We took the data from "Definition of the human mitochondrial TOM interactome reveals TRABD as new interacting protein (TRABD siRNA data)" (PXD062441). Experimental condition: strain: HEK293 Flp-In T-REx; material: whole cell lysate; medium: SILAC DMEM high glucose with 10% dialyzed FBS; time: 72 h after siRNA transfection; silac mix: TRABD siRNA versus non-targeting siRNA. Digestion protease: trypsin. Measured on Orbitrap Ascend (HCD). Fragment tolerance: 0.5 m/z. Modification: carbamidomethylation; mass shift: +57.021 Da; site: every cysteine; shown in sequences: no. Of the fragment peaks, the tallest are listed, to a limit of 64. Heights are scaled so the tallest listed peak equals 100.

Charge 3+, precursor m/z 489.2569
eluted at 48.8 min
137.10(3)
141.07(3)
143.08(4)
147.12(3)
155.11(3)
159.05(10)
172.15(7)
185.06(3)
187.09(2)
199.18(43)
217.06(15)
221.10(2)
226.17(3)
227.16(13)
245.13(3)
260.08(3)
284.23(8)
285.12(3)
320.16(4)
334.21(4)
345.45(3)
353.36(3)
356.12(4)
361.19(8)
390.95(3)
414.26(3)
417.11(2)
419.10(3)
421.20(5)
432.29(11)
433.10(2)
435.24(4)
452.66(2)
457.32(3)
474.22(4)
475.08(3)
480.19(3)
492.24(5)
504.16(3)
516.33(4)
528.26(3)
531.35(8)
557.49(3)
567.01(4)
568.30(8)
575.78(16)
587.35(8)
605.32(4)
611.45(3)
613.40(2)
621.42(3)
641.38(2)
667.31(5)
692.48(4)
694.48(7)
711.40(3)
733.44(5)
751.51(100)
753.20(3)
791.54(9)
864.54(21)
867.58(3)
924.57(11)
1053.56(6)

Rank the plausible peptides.
#1 MIAPEGSLVFHEK(+8) (confidence 0.99)

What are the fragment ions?
y1-H2O 137.10; y1 155.11; b3++ 159.05; a2 217.06; b2-H2O 227.16; b2 245.13; y2 284.23; y3 421.20; y4 568.30; y10++ 575.78; y11++ 611.45; y5 667.31; y7 867.58; y8 924.57; y9 1053.56